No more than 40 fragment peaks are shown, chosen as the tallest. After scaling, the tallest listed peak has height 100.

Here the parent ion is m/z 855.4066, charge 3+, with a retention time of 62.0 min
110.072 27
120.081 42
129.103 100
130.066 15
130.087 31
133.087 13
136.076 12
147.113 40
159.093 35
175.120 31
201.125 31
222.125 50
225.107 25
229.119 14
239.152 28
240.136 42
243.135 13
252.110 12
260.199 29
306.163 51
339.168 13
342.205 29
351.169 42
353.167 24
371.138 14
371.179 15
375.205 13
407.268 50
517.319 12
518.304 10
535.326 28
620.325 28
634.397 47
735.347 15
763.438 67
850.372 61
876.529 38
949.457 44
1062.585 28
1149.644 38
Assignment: QKMEEMQQHNMSWIEVQFLK
Conf.: 90%
Chemical formula: C112H174N30O33S3
Precursor mass error: -1.6 ppm
Matched intensity: 63%
Cleavages seen: 8 of 19
From protein: E3 ubiquitin-protein ligase ARIH1 (ARIH1, Q9Y4X5)
Protein positions: 440-459
Precursor neutral mass: 2563.198 Da
Fragment ions:
| m/z | ion |
|---|---|
| 147.113 | y1 +K |
| 260.199 | y2 +L |
| 407.268 | y3 +F |
| 535.326 | y4 +Q |
| 634.397 | y5 +V |
| 763.438 | y6 +E |
| 876.529 | y7 +I |
| 1149.644 | y9 +SW |
| 129.103 | y1-H2O |
| 130.087 | y1-NH3 |
| 517.319 | y4-H2O |
| 518.304 | y4-NH3 |
| 239.152 | b2-H2O |
| 240.136 | b2-NH3 |
| 371.179 | b3-NH3 |
| 201.125 | internal-EV-CO |
| 229.119 | internal-EV |
| 243.135 | internal-IE |
| 252.110 | internal-HN |
| 342.205 | internal-IEV |
| 375.205 | internal-VQF |
| 110.072 | imm(H) |
| 120.081 | imm(F) |
| 159.093 | imm(W) |

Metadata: Sample species: Homo sapiens. Protein cleavage by trypsin. Fragmentation mode: HCD.